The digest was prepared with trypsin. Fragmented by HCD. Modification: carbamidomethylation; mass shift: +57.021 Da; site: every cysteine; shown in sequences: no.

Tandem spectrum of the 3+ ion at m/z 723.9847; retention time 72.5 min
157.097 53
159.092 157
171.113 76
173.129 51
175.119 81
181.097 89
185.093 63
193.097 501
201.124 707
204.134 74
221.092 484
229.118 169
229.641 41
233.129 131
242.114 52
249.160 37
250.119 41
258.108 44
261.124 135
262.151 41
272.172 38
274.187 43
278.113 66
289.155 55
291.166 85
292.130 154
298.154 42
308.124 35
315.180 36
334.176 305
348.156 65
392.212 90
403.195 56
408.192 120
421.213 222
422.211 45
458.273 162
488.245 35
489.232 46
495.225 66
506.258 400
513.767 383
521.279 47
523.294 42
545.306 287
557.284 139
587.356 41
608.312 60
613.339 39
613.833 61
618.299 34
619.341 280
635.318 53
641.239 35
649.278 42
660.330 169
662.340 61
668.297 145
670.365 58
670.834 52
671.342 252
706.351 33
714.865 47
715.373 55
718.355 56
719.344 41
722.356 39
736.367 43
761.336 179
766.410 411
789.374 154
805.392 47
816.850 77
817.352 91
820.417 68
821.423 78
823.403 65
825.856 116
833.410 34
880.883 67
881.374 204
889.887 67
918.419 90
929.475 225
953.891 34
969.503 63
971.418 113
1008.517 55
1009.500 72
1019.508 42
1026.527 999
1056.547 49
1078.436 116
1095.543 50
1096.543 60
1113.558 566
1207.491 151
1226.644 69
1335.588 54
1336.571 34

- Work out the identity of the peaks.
  m/z 175.119: y1 +R
m/z 262.151: y2 +S
m/z 458.273: y4 +PV
m/z 229.641: y4++
m/z 545.306: y5 +S
m/z 660.330: y6 +D
m/z 789.374: y7 +E
m/z 918.419: y8 +E
m/z 1207.491: y10 +EC
m/z 1335.588: y11 +K
m/z 668.297: y11++
m/z 761.336: y12++ +W
m/z 825.856: y13++ +E
m/z 889.887: y14++ +Q
m/z 971.418: y15++ +Y
m/z 229.118: b2 +DL
m/z 649.278: b5 +YQE
m/z 816.850: y13-H2O++
m/z 880.883: y14-H2O++
m/z 881.374: y14-NH3++
m/z 817.352: b6-H2O
m/z 201.124: a2
m/z 159.092: imm(W)

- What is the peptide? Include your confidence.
  DLYQEWKECEEDSPVSR (99%)

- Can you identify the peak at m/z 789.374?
  For m/z 789.374, the assignment is y7: the last 7 residues (EDSPVSR), charge 1+.

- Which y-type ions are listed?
  y1, y2, y4, y5, y6, y7, y8, y10, y11, y12, y13, y14 and y15.

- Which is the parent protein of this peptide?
  Kinesin family member 13B (Kif13b, A0A286YCV9), residues 765 to 781.